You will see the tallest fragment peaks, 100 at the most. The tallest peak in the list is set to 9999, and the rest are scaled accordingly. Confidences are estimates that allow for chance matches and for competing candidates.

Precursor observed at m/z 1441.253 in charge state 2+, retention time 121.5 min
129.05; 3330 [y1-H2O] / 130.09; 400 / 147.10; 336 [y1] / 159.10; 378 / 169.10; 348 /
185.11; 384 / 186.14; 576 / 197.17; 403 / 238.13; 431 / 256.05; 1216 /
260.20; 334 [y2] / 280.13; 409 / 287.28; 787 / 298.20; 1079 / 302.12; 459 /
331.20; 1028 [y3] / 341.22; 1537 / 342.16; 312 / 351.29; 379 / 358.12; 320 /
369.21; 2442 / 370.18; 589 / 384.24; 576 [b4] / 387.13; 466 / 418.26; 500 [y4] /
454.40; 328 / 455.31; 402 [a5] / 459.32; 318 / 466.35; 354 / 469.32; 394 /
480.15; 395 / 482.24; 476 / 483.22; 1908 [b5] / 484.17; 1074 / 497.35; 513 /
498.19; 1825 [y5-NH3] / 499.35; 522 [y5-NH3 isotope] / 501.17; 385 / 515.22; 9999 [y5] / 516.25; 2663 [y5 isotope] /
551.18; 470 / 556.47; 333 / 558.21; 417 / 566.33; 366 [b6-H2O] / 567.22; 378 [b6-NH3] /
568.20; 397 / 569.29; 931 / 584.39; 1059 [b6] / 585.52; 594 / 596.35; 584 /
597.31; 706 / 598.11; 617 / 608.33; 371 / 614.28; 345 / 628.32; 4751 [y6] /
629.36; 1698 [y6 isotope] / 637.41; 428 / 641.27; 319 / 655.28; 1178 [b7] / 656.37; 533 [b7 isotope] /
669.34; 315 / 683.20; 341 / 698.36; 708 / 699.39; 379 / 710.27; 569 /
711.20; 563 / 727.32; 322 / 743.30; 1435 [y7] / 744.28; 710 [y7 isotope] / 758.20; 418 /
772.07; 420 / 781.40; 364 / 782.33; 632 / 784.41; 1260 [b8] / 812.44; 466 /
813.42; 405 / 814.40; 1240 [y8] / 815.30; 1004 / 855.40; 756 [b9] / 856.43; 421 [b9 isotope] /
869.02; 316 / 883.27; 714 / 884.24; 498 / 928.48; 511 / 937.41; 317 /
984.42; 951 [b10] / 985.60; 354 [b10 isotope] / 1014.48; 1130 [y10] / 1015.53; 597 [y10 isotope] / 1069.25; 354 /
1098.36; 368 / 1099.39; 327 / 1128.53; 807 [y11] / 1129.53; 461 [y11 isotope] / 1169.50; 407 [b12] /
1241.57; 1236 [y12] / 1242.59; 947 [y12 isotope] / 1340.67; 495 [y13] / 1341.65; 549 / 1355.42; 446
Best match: TGKPVTAEAENAADWVLNSLADLPSAIK, probability 0.99
Modifications: none | Formula: C127H205N33O43 | Matched intensity: 57% | Cleavages seen: 20 of 27 | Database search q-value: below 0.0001 | Neutral mass: 2880.491 Da

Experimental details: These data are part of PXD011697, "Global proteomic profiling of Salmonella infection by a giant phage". The sample was taken from Salmonella phage SPN3US. Recorded for this sample: material: cells; medium: M9CA medium with glucose. For digestion, trypsin was used. Mass spectrometer: Orbitrap Fusion Lumos. Fragment tolerance: 0.5 m/z.